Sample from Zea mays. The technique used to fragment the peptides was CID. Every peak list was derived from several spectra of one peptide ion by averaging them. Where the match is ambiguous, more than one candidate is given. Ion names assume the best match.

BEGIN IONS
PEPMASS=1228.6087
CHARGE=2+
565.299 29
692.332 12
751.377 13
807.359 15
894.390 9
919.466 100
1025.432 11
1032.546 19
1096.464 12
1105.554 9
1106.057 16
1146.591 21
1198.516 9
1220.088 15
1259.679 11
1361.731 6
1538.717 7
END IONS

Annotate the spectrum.
565.299 y5
751.377 y6
919.466 y8
1032.546 y9
1146.591 y10
1259.679 y11
692.332 b6
807.359 b7
894.390 b8
1025.432 b9
1096.464 b10
1220.088 p-NH3^2+

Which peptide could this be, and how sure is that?
LASC(+57.02)FLDSMATLNLPAWGYGLR
How sure: almost certain
Other contenders: none close

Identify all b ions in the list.
b6, b7, b8, b9 and b10.